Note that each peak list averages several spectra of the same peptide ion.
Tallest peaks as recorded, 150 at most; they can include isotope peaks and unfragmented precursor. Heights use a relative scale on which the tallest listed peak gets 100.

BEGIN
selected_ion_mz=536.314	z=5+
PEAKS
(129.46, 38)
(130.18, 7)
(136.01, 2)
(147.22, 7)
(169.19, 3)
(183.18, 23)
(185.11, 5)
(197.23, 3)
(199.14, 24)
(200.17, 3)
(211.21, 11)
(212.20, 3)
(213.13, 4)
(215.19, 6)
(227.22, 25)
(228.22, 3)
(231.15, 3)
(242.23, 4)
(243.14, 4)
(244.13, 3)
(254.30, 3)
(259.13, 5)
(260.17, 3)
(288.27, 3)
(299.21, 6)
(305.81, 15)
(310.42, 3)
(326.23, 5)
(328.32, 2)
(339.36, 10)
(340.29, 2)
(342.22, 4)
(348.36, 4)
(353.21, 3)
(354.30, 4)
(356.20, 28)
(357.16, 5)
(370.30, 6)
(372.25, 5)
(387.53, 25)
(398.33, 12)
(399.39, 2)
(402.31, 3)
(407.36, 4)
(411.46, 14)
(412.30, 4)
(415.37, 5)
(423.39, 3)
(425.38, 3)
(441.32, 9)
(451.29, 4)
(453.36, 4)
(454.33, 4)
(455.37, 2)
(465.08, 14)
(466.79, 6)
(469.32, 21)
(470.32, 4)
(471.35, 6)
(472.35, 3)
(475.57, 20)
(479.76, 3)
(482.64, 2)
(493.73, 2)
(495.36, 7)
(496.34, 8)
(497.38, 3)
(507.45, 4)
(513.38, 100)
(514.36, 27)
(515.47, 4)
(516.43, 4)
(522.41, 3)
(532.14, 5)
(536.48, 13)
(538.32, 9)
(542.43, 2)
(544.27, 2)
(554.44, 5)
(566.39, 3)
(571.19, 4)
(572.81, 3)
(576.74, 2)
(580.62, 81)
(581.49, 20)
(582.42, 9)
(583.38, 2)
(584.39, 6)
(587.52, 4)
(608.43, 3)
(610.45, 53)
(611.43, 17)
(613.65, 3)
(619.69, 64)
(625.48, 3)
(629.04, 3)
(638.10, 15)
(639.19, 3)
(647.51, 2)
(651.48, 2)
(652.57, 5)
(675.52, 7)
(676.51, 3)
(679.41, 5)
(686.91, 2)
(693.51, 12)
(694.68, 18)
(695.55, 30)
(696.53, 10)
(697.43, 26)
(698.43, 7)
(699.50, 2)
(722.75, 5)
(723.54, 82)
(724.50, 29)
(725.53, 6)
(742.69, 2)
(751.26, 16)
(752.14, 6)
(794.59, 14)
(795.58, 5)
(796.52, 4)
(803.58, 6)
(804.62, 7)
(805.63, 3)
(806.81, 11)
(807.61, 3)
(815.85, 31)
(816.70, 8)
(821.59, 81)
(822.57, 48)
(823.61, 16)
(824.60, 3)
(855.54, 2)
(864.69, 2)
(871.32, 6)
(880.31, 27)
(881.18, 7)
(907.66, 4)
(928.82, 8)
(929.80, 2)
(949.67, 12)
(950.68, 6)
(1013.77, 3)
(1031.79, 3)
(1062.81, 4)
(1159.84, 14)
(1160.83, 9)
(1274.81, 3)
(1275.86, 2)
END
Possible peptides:
  RAAVDPIVPEELLDPLKPVRGPPAK, 0.99
Modifications: none
Share of listed intensity explained: 56%
Bond coverage: 17 of 24
Annotated peaks:
- b5, 513.38
- b7, 723.54
- y8, 821.59
- y11++, 580.62
- y17+++ or b17+++, 619.69
- b6, 610.45
- y15++, 815.85
- a7, 695.55
- y7, 724.50
- y16++, 880.31
- b5 isotope, 514.36
- y5, 469.32
- y9++, 475.57
- y13++, 694.68
- b6 isotope, 611.43
- y14++ or b14-H2O++, 751.26
- y12++, 638.10
- b6++, 305.81
- y8++, 411.46
- y11, 1159.84
- a8, 794.59
- b13-H2O++, 693.51
- b4, 398.33
- y9, 949.67
- y15-H2O++, 806.81
- b2-NH3, 211.21
- y11 isotope, 1160.83
- b5-NH3, 496.34
- y1, 147.22
- y8-H2O, 803.58
- y9 isotope, 950.68
- b3, 299.21
- y7 isotope, 725.53
- y5 isotope, 470.32
- y10, 1062.81
- y6, 625.48
- y12, 1274.81
- b5-NH3 isotope, 497.38
- b4 isotope, 399.39
- y12 isotope, 1275.86

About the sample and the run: The biological source of the sample is Zea mays. Fragmentation method: HCD. Fragment tolerance: 0.5 m/z.